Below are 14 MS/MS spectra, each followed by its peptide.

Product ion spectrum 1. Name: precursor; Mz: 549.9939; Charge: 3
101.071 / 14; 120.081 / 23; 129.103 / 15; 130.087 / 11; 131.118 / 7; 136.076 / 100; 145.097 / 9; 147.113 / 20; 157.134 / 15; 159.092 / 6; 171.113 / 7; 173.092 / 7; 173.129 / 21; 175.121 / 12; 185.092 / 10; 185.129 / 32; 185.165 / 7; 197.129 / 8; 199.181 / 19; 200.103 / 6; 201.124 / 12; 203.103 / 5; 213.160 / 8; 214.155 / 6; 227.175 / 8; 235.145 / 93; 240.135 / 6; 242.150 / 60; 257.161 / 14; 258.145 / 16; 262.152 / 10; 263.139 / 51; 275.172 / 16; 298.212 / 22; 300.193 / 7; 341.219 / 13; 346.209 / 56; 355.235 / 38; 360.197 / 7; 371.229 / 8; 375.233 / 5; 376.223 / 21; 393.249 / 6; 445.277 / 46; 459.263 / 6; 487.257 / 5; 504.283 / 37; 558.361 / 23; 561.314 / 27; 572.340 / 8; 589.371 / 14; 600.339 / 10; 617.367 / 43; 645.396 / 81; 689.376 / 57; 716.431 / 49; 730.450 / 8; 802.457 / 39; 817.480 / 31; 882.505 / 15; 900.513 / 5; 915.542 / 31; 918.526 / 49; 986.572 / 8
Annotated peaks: immonium Y 136.076 | a2+ 235.145 | y6+ 645.396 | internal-LQ 242.150 | y3+ 346.209 | b2+ 263.139 | y9+ 918.526 | y7+ 716.431 | y4+ 445.277 | b5+ 617.367 | internal-LQL 355.235 | b4+ 504.283 | y8+ 817.480 | y5+ 558.361 | b3+ 376.223 | internal-SL-CO 173.129 | y1+ 147.113 | internal-LI-CO 199.181 | y2-NH3+ 258.145 | y2+ 275.172 | y1-H2O+ 129.103 | immonium Q 101.071 | a5+ 589.371 | y2-H2O+ 257.161 | internal-VLQ 341.219 | internal-SL 201.124 | y1-NH3+ 130.087 | internal-TT-H2O 185.092 | b5-NH3+ 600.339 | internal-TA-CO 145.097 | internal-ASLV 371.229 | internal-VL 213.160 | b6+ 730.450 | internal-LI 227.175 | internal-VL-CO 185.165 | internal-VA 171.113 | internal-TA 173.092 | internal-SLV 300.193 | internal-LQ-CO 214.155 | internal-AQ 200.103 | b4-NH3+ 487.257 | y9-H2O+ 900.513 | internal-TT 203.103
Rank 1: YVLQLITTASLVAQK
Certainty: almost certain, 99%

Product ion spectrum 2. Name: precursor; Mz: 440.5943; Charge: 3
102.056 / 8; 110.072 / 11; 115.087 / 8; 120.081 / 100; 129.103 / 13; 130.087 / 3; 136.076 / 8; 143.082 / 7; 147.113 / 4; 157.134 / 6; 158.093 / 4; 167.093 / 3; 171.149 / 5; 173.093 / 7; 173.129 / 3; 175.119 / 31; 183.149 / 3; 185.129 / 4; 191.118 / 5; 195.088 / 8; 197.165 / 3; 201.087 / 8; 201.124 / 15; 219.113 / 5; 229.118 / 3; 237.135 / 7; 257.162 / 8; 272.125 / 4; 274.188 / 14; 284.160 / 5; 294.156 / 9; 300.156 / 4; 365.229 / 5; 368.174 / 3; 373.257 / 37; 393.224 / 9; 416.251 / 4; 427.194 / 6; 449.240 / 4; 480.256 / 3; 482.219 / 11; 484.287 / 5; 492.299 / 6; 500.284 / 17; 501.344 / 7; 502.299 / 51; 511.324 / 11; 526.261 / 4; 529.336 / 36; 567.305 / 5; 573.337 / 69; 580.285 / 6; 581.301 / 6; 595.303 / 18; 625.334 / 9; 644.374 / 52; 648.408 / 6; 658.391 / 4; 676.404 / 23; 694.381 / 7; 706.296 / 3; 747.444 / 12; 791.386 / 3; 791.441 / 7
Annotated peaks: immonium F 120.081 | y5+ 573.337 | y6+ 644.374 | y4+ 502.299 | y3+ 373.257 | b5+ 529.336 | y1+ 175.119 | b6+ 676.404 | internal-VT 201.124 | y2+ 274.188 | b7+ 747.444 | b5-H2O+ 511.324 | internal-AA-CO 115.087 | internal-AE 201.087 | y2-NH3+ 257.162 | immonium E 102.056 | internal-AA 143.082 | a5+ 501.344 | y7+ 791.441 | internal-AE-CO 173.093 | a6+ 648.408 | internal-FA-CO 191.118 | y4-H2O+ 484.287 | internal-FA 219.113 | b4+ 416.251 | b6-H2O+ 658.391 | internal-TSLF 449.240 | y1-NH3+ 158.093 | internal-AAE 272.125 | internal-AEV 300.156 | internal-EV 229.118 | internal-VT-CO 173.129
Rank 1: KVTSLFAAEVVR
Certainty: almost certain, 99%

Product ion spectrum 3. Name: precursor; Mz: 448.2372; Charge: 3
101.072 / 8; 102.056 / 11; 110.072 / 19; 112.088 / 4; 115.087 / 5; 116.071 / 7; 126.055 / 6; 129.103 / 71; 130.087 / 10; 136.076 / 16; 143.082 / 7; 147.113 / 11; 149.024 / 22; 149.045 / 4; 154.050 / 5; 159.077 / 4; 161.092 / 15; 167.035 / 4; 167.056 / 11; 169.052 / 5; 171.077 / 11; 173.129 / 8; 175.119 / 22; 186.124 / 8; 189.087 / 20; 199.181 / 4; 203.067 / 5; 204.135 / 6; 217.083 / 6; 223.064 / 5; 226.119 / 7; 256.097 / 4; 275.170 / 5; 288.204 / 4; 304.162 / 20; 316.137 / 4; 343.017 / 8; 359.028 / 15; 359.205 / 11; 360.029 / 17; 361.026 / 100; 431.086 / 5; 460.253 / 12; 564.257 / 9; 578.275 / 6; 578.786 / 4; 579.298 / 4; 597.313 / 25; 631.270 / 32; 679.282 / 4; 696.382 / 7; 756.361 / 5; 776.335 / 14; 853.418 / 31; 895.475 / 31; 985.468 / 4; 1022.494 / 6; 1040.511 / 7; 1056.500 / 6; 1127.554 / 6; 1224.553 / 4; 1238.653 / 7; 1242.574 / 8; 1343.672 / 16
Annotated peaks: y5+ 631.270 | y1+ 175.119 | y2+ 304.162 | immonium E 102.056 | immonium R-NH3 112.088 | y5++ 316.137
Rank 1: KLIDNKPDDER
Certainty: highly likely, 90%

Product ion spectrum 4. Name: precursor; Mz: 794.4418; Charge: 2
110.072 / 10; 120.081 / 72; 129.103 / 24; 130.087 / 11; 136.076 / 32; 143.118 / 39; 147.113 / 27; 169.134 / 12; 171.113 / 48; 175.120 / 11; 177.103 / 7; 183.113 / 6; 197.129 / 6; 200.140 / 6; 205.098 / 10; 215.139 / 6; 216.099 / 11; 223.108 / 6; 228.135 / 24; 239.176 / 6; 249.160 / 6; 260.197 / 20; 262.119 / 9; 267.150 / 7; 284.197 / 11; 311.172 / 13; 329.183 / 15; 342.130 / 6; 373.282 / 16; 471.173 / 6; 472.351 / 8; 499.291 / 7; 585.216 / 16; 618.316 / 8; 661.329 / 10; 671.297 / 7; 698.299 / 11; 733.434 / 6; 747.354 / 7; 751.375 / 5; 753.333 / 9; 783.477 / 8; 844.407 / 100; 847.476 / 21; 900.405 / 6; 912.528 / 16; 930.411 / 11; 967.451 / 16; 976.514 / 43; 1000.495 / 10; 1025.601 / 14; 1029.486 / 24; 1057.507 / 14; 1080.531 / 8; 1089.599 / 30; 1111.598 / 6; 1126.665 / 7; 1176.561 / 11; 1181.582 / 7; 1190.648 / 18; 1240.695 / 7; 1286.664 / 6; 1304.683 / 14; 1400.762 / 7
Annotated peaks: b2+ 171.113 | y8+ 976.514 | a2+ 143.118 | y9+ 1089.599 | y1+ 147.113 | y1-H2O+ 129.103 | y7+ 847.476 | y2+ 260.197 | y10+ 1190.648 | y3+ 373.282 | internal-LNT 329.183 | y9-CH4SO+ 1025.601 | y11+ 1304.683 | internal-LNT-H2O 311.172 | y1-NH3+ 130.087 | b3+ 284.197 | y4+ 472.351 | y7-CH4SO+ 783.477 | y11-CH4SO+ 1240.695 | b5+ 499.291 | y6+ 733.434
Rank 1: AVLNTLENNM(+15.99)VLLK
Certainty: almost certain, 99%

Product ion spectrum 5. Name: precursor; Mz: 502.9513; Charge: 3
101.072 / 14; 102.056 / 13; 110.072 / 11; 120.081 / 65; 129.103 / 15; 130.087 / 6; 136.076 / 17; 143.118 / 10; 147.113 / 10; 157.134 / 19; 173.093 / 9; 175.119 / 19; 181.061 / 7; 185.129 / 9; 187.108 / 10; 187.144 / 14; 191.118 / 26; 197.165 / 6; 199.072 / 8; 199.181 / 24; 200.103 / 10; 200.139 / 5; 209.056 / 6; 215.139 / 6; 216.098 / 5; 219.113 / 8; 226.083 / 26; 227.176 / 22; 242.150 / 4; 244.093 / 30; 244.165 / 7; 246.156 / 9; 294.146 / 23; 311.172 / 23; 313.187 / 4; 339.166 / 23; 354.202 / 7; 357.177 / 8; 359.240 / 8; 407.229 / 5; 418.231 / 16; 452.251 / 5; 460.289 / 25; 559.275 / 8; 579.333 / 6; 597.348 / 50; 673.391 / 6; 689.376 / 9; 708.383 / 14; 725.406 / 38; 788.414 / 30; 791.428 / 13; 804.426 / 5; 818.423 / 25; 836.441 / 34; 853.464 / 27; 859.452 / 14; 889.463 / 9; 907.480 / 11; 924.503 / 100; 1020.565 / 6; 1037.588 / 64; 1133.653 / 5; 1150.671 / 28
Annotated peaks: y8+ 924.503 | y9+ 1037.588 | y5+ 597.348 | y6+ 725.406 | y7-NH3+ 836.441 | b2+ 244.093 | y10+ 1150.671 | y7+ 853.464 | b2-H2O+ 226.083 | y4+ 460.289 | internal-IL-CO 199.181 | b3-H2O+ 339.166 | internal-IL 227.176 | internal-LA-CO 157.134 | y1+ 175.119 | y7-H2O++ 418.231 | internal-TI-CO 187.144 | y6-NH3+ 708.383 | immonium Q 101.072 | a1+ 102.056 | y8-NH3+ 907.480 | immonium H 110.072 | internal-AQ 200.103 | internal-LA 185.129 | y2+ 246.156 | b3+ 357.177 | y3+ 359.240 | y6-H2O++ 354.202 | y9-NH3+ 1020.565 | y5-H2O+ 579.333 | internal-TI 215.139 | b4-H2O+ 452.251 | y10-NH3+ 1133.653 | a2+ 216.098 | internal-LAQ 313.187
Rank 1: ENILLAQQHTIAR
Certainty: almost certain, 99%

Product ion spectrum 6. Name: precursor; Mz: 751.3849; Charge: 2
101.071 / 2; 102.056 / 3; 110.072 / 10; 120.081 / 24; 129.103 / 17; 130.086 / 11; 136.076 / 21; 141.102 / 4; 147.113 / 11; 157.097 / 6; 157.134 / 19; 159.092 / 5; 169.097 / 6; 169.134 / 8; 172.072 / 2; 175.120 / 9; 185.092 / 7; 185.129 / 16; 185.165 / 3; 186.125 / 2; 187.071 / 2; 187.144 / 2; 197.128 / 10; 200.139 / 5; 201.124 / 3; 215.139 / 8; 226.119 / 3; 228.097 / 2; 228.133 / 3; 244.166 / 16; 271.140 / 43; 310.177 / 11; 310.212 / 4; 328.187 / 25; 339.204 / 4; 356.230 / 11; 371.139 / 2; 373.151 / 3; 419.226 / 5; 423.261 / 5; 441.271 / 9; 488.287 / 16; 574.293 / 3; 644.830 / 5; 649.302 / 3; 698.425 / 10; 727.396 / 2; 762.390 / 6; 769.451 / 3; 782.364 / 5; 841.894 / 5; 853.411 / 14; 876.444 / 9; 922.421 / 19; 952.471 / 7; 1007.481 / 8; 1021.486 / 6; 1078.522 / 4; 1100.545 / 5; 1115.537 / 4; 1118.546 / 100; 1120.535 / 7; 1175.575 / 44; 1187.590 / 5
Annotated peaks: y9+ 1118.546 | b3+ 271.140 | y7+ 922.421 | a2+ 129.103 | y1+ 175.120 | y8+ 1021.486 | b2+ 157.097 | y6+ 762.390 | y9-H2O+ 1100.545 | internal-LPV 310.212 | y5+ 649.302
Rank 1: VGNLPVC(+57.02)LC(+57.02)SNLR
Certainty: almost certain, 99%

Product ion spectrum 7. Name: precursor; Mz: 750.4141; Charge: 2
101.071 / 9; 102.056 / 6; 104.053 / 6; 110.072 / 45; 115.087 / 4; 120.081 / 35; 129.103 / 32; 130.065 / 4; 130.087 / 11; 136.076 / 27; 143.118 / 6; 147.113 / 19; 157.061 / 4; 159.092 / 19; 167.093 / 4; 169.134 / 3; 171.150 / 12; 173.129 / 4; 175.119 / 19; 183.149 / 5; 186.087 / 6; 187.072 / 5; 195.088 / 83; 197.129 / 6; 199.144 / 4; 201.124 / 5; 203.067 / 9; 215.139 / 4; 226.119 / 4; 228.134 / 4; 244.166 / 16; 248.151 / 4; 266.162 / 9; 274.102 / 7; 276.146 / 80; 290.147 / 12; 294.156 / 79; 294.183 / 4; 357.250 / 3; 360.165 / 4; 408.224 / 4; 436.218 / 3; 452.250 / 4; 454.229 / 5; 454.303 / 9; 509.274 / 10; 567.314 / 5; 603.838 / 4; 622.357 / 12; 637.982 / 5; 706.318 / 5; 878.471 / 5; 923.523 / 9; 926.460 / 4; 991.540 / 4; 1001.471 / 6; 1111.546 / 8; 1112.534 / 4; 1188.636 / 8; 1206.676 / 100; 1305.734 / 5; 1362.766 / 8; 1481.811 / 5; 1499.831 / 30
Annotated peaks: y11+ 1206.676 | b2+ 195.088 | b3-H2O+ 276.146 | b3+ 294.156 | immonium H 110.072 | immonium F 120.081 | y1-H2O+ 129.103 | prec+ 1499.831 | y1+ 147.113 | y5+ 622.357 | y1-NH3+ 130.087 | y4+ 509.274 | a3+ 266.162 | y8+ 923.523 | y13+ 1362.766 | b12-H2O+ 1188.636 | internal-VP 197.129 | b9+ 878.471 | y12+ 1305.734 | internal-TI 215.139 | a2+ 167.093 | y3+ 408.224 | y2+ 294.183 | b12++ 603.838 | internal-VP-CO 169.134
Rank 1: HGVPSVSTILTNFK
Certainty: almost certain, 99%

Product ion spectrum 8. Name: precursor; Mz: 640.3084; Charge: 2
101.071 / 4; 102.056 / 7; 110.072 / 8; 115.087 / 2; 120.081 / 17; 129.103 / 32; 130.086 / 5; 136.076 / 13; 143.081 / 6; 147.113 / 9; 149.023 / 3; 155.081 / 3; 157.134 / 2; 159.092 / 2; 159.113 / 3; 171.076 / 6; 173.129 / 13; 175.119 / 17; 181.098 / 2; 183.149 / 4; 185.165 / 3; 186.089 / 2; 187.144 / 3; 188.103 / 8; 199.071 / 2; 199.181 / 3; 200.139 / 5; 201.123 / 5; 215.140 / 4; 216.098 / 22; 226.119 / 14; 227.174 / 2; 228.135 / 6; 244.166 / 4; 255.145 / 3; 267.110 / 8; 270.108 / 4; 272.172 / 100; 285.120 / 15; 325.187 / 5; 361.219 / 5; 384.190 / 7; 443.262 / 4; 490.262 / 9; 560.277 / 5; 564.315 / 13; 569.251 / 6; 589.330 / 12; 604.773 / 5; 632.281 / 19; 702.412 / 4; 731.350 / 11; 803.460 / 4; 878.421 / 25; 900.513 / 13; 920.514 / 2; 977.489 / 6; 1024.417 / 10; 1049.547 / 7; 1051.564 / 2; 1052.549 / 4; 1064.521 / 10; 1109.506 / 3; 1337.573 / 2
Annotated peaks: y2+ 272.172 | y8+ 878.421 | b2+ 216.098 | y6+ 632.281 | y1+ 175.119 | immonium F 120.081 | b3-H2O+ 285.120 | y7+ 731.350 | y10+ 1064.521 | a2+ 188.103 | b4-H2O+ 384.190 | y9+ 977.489 | y2-NH3+ 255.145 | b2-NH3+ 199.071
Rank 1: NTSVFVGGMDPR
Certainty: almost certain, 99%

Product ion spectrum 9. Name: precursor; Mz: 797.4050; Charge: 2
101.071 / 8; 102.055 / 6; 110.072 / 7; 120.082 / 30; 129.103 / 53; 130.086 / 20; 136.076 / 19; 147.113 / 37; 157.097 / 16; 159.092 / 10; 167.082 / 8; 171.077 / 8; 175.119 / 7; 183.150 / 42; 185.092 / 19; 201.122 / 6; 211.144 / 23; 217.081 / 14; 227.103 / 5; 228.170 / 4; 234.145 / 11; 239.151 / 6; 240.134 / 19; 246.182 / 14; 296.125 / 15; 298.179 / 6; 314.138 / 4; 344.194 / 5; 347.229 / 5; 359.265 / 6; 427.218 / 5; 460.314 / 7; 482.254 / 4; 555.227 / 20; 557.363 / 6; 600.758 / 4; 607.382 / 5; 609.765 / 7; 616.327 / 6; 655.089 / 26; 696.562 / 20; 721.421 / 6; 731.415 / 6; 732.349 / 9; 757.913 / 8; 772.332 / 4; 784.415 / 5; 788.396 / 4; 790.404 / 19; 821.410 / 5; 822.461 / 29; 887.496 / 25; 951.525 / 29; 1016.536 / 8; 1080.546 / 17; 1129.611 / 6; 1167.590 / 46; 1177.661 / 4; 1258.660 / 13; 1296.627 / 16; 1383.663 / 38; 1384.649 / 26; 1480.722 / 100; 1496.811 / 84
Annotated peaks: y13+ 1480.722 | y1-H2O+ 129.103 | y10+ 1167.590 | a2+ 183.150 | y12+ 1383.663 | y1+ 147.113 | immonium F 120.082 | y7+ 822.461 | y8+ 951.525 | b2+ 211.144 | y1-NH3+ 130.086 | internal-PS 185.092 | y9+ 1080.546 | y11+ 1296.627 | internal-PS-CO 157.097 | y2+ 246.182 | internal-SE 217.081 | y13-NH3++ 732.349 | internal-PS-H2O 167.082 | y4+ 460.314 | immonium E 102.055 | y6+ 721.421 | y3+ 359.265 | b3+ 298.179 | b4+ 427.218 | y5+ 607.382 | b7+ 772.332 | prec-H2O++ 788.396 | y2-H2O+ 228.170
Rank 1: LPSESEETNFTLVK
Certainty: almost certain, 99%

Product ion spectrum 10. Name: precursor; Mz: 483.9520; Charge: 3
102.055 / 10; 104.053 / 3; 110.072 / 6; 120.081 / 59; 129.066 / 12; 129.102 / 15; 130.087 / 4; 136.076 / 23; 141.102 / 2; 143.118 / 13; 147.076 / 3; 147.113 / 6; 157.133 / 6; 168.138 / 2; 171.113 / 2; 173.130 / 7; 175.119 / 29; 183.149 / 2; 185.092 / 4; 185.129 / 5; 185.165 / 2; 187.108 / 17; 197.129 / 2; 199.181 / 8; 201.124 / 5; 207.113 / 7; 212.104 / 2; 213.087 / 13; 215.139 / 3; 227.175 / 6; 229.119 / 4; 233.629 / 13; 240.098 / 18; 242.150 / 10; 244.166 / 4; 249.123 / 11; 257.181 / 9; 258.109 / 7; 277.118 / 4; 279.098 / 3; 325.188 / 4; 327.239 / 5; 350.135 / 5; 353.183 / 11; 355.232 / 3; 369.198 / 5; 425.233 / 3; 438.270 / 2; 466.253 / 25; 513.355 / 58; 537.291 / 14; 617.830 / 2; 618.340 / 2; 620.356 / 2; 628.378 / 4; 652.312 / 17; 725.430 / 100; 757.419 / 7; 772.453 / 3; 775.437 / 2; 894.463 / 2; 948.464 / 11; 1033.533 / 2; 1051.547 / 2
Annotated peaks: b7+ 725.430 | y4+ 513.355 | y1+ 175.119 | b2-H2O+ 240.098 | b3-H2O+ 353.183 | internal-LAG 242.150 | a1+ 102.055 | y4++ 257.181 | b2+ 258.109 | y5+ 628.378
Rank 1: EQLLAGIPDPIKR
Certainty: highly likely, 90%

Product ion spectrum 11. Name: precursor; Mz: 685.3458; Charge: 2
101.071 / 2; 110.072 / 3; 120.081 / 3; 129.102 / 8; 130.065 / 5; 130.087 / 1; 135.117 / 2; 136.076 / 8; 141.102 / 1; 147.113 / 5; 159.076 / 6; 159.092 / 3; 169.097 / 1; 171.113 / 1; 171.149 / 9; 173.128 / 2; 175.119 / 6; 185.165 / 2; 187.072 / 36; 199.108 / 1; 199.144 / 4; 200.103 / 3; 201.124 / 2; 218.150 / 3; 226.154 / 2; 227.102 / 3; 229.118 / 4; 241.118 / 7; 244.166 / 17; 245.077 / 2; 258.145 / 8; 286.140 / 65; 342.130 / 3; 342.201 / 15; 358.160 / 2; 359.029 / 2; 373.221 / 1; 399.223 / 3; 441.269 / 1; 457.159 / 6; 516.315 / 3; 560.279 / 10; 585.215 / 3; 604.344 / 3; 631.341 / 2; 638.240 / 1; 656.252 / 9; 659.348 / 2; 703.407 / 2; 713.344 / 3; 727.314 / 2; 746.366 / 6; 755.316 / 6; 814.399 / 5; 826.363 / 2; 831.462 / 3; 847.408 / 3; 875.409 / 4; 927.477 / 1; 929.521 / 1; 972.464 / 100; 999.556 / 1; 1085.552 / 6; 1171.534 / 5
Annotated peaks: a2+ 171.149 | y1-H2O+ 129.102 | immonium Y 136.076 | y1+ 147.113 | y11+ 1171.534 | y8+ 814.399 | b2+ 199.144 | y7+ 713.344 | y1-NH3+ 130.087 | y9+ 927.477
Rank 1: VVDELTGSTASYK
Certainty: highly likely, 90%

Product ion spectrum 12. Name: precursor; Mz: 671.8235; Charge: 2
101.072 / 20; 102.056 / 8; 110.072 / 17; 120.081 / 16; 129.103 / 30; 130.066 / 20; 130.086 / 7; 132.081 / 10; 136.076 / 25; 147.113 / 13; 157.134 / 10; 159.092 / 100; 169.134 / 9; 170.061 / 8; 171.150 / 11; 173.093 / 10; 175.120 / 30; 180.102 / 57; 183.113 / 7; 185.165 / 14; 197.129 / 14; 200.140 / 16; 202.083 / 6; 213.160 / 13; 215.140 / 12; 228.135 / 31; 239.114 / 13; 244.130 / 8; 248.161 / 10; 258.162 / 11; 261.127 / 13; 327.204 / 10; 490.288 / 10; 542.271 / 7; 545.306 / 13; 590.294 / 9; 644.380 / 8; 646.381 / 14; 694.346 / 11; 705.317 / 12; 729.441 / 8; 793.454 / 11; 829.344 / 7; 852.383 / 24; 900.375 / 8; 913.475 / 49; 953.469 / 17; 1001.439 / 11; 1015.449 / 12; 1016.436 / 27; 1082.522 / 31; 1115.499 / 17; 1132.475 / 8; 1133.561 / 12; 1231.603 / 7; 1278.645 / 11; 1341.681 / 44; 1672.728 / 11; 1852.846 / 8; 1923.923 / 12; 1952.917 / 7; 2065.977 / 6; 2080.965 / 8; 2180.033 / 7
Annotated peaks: y9+ 1082.522 | y1-H2O+ 129.103 | y8+ 953.469 | immonium F 120.081 | y6+ 646.381 | b2-CH4SO+ 197.129 | y1+ 147.113 | b2+ 261.127 | y7+ 793.454 | y4+ 490.288 | y2+ 248.161 | immonium E 102.056 | y1-NH3+ 130.086
Rank 1: LM(+15.99)EC(+57.02)FGVELTK
Certainty: highly likely, 90%

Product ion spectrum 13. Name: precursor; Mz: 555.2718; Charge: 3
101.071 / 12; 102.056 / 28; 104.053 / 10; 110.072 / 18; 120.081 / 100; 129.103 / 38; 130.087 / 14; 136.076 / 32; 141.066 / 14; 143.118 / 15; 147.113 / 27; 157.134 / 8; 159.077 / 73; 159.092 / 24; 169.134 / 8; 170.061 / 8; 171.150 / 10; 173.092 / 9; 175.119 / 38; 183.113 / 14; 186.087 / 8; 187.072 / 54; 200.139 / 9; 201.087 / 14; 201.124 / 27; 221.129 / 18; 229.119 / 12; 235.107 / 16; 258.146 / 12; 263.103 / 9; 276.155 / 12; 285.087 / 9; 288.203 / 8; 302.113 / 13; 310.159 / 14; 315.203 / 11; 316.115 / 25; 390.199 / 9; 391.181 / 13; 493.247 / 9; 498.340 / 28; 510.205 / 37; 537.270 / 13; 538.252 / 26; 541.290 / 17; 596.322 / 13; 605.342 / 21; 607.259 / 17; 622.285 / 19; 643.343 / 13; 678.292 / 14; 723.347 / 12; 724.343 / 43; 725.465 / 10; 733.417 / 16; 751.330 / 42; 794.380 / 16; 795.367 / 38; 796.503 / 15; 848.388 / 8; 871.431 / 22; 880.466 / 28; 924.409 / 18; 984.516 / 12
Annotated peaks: y6+ 751.330 | y1-H2O+ 129.103 | immonium E 102.056 | y1+ 147.113 | y5+ 622.285 | y1-NH3+ 130.087 | immonium Q 101.071 | immonium M 104.053 | y3-NH3++ 173.092 | y4+ 493.247 | b2+ 186.087
Rank 1: ANQNLTSAIEEMNTK
Certainty: highly likely, 90%

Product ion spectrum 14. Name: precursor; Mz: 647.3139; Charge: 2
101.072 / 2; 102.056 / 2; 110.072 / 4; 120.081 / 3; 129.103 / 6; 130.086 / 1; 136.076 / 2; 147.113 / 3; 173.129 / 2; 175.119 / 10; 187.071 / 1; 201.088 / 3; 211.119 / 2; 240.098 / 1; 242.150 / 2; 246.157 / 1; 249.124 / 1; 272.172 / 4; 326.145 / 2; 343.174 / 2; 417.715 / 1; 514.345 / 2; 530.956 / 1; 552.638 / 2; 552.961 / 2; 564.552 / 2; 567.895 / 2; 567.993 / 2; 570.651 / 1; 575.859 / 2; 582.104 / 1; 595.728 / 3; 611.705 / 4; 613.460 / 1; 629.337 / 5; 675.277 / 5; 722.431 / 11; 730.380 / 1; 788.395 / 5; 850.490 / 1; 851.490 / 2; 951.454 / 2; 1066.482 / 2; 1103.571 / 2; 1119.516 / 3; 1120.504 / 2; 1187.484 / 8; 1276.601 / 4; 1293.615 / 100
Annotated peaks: prec+ 1293.615 | y1+ 175.119 | y7+ 788.395 | b10+ 1119.516 | immonium Y 136.076 | b2-NH3+ 211.119 | b3+ 343.174 | y8+ 951.454 | y9+ 1066.482 | b3-NH3+ 326.145
Rank 1: ARDYPNSSLDR
Certainty: highly likely, 90%

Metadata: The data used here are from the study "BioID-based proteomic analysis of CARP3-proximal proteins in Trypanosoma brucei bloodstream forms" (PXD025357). The sample was sourced from Trypanosoma brucei. Protease for the digest: trypsin. Measured on Q Exactive. Processing: isotope clusters collapsed and converted to charge 1; other peaks left as measured.